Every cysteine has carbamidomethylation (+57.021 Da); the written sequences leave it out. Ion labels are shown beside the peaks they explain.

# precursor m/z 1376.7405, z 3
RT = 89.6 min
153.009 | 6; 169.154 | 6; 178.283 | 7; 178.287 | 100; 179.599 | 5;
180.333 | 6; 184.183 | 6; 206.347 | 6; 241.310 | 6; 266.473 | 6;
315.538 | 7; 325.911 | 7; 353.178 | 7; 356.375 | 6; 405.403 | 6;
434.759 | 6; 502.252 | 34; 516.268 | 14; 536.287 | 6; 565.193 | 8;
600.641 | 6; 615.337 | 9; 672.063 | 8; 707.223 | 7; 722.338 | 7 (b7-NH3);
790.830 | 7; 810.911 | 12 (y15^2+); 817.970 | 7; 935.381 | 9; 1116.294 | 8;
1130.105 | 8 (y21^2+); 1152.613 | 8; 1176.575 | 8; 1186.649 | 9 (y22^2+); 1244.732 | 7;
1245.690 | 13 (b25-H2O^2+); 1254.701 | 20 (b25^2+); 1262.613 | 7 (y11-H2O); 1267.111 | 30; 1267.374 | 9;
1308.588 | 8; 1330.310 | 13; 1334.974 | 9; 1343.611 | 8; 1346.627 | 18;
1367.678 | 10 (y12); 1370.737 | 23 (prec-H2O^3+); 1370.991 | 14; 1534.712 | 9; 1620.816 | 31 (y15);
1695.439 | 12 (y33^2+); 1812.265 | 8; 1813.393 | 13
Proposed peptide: QPGEVEVPVIGGHSGVTILPLLSQ(deam)VPGVSFTEQEVADLTK - 50% or another sequence or form - 50%

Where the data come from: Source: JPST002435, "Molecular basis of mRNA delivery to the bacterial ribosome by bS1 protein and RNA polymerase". Taxon: Escherichia coli. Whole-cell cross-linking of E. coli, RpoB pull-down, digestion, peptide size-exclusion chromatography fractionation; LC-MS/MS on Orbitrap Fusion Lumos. Peptides were produced with trypsin as the protease. Recorded with HCD fragmentation (instrument: Orbitrap Fusion Lumos).